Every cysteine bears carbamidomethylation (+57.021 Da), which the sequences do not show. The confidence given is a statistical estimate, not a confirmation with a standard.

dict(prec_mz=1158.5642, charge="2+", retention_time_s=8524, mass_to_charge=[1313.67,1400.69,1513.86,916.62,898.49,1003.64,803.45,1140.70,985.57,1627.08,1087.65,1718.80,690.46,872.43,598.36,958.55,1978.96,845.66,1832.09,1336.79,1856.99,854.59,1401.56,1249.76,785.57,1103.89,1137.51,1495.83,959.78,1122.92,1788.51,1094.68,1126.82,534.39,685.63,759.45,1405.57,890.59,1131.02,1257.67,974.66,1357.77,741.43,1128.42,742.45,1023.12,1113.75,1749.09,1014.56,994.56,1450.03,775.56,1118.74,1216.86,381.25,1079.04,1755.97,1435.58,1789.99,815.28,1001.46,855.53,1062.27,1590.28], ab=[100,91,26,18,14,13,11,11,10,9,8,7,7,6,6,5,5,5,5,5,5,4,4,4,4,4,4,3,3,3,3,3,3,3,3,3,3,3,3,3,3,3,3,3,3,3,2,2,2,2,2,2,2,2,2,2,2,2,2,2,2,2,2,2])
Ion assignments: 598.36 = y4; 690.46 = b7; 775.56 = a8; 785.57 = b8-H2O; 803.45 = b8; 898.49 = b9-H2O; 916.62 = b9; 958.55 = y7; 985.57 = b10-H2O; 1003.64 = b10; 1087.65 = y8; 1094.68 = y18^2; 1313.67 = y10; 1400.69 = y11; 1401.56 = y11 iso1; 1495.83 = y12-H2O; 1513.86 = y12; 1627.08 = y13; 1718.80 = b16; 1755.97 = y14; 1832.09 = b17; 1856.99 = y15; 1978.96 = b18
Peptide matches:
#1 AGLAFTEILSPEECSILM(ox)YR: very high, 99%
Modified residues: oxidation on M18 | Elemental formula: C102H162N24O33S2 | Theoretical neutral mass: 2315.1178 Da | Backbone bonds with an ion: 12 of 19 | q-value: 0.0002 | From protein: 5-dehydro-2-deoxygluconokinase (iolC, P42414) | Position in protein: 98-117 | Taxon: Bacillus subtilis | Measured neutral mass: 2315.114 Da | Order taken from the database: A1-G2, L3-F5, P11-E12, C14-I16, Y19-R20

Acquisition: The sample comes from Bacillus subtilis subsp. subtilis str. 168. Sample conditions: strain: 168 trp+; material: cells; extract: trypsin digest; method: LTQ Orbitrap Elite, CID. The peptides come from proteins digested with trypsin. Note that fragmentation was by CID. Fragments were measured at unit resolution, so match them within 0.5 m/z.